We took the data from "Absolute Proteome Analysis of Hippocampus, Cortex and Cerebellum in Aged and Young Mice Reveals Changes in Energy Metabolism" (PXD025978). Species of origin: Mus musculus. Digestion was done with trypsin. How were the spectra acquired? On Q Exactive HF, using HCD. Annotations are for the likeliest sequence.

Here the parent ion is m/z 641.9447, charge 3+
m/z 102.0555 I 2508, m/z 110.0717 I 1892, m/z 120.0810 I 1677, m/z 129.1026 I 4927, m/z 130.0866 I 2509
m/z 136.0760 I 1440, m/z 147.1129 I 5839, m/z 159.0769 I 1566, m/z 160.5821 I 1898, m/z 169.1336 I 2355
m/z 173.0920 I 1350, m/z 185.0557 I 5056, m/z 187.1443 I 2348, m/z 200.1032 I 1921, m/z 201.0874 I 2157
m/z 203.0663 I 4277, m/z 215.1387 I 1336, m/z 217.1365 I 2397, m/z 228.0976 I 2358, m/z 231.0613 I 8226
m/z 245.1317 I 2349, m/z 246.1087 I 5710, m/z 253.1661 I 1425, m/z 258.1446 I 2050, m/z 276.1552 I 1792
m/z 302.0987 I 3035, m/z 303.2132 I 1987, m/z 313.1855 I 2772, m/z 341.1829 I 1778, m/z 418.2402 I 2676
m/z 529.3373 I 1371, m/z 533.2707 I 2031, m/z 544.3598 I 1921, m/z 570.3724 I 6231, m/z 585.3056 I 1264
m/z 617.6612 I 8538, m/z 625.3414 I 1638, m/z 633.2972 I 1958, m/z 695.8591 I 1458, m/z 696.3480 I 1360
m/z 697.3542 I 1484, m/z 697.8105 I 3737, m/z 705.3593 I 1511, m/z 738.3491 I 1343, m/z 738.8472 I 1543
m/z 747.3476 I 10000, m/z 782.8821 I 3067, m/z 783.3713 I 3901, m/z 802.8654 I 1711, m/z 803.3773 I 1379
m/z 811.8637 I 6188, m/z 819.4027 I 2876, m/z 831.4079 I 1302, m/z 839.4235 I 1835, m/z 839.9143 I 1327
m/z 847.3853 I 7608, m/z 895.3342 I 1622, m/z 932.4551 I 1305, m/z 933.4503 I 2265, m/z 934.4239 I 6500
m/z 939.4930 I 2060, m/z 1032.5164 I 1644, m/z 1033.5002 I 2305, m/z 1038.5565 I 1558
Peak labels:
  147.1129 y1
  276.1552 y2
  895.3342 y7
  697.8105 y11++
  747.3476 y12++
  811.8637 y13++
  847.3853 y14++
  231.0613 b2
  302.0987 b3
  129.1026 y1-H2O
  130.0866 y1-NH3
  258.1446 y2-H2O
  802.8654 y13-H2O++
  203.0663 a2
  102.0555 imm. E
Suggested sequence: DDAEVERLTCEEEEEK
Posterior probability: 99%
PTMs: none; Formula: C76H122N20O36S; Monoisotopic mass: 1922.8051 Da; Precursor mass error: +3.7 ppm; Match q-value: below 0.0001; Precursor neutral mass: 1922.812 Da